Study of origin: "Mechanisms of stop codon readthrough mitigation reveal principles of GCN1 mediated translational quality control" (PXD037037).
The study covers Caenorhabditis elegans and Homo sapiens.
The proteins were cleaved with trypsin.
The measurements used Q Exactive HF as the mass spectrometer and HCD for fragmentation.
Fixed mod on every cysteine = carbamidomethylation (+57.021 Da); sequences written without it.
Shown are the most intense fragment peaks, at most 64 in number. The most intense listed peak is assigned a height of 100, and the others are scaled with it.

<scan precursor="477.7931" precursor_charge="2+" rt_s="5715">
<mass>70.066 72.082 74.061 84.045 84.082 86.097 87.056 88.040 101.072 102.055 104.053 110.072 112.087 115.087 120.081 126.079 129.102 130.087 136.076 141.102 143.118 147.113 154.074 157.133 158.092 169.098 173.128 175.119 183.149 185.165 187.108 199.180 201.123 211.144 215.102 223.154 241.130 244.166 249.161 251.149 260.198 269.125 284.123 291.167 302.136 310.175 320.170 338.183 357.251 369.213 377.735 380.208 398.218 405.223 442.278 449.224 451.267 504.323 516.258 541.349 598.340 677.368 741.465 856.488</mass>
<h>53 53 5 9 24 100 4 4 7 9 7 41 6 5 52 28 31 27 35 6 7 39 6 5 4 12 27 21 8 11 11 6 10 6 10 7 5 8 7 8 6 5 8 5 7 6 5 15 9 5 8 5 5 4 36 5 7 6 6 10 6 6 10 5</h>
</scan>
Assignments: [(147.11, "y1 +K"), (260.20, "y2 +I"), (357.25, "y3 +P"), (504.32, "y4 +F"), (377.74, "y6^2+ +HI"), (201.12, "b2 +SL"), (338.18, "b3 +H"), (451.27, "b4 +I"), (598.34, "b5 +F"), (129.10, "y1-H2O"), (130.09, "y1-NH3"), (320.17, "b3-H2O"), (173.13, "a2"), (183.15, "int PI-CO"), (211.14, "int PI"), (223.15, "int LH-CO"), (251.15, "int LH"), (398.22, "int HIF"), (70.07, "imm P"), (84.08, "imm K-NH3"), (86.10, "imm L/I"), (110.07, "imm H"), (120.08, "imm F")]
Top candidate: SLHIFPIK, probability 0.99
Modifications: none
Calculated monoisotopic mass: 953.5698 Da
Precursor error: +1.9 ppm
Explained intensity: 55%
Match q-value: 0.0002
From protein: MOSC domain-containing protein (CELE_F22B8.7, O45394)
Position in protein: 47-54
Measured neutral mass: 953.572 Da